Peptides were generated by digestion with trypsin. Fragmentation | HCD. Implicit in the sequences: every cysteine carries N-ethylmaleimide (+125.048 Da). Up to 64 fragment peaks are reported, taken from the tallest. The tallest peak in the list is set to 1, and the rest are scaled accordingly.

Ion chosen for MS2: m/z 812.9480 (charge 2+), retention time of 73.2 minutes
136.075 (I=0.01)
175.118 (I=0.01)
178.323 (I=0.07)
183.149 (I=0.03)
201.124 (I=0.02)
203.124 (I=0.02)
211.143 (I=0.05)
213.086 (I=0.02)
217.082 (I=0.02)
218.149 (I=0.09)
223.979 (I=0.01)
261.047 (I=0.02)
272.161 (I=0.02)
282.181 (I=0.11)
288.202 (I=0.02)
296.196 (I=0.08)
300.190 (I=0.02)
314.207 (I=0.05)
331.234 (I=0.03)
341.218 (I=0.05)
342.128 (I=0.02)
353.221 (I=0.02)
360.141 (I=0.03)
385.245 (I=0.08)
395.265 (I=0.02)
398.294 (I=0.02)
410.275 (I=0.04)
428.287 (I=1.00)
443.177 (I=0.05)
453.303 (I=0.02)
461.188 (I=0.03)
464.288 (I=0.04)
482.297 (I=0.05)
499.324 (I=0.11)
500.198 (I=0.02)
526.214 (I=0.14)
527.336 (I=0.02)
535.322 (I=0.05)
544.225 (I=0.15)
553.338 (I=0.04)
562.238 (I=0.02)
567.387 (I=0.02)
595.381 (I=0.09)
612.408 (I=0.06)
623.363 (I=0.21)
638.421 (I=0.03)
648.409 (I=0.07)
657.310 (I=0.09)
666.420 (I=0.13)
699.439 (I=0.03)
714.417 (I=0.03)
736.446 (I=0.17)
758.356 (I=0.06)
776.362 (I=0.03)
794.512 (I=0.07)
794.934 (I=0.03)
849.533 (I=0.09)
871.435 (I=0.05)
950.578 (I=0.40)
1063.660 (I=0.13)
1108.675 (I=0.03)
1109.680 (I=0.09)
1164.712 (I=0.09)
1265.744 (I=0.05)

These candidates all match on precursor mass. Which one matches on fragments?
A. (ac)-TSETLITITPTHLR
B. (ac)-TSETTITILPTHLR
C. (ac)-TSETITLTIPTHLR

The answer is B. Matched b and y ions: 7 for A, 13 for B and 9 for C.

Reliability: confident, 99%
Peak annotations: {"y1": 175.118, "b2-18": 213.086, "y2": 288.202, "b3-18": 342.128, "b3": 360.141, "b4-18": 443.177, "b4": 461.188, "b5-18": 544.225, "b5": 562.238, "y5": 623.363, "b6-18": 657.310, "y6": 736.446, "b7-18": 758.356, "b7": 776.362, "y7": 849.533, "b8-18": 871.435, "y8": 950.578, "y9": 1063.660, "y10": 1164.712, "y11": 1265.744}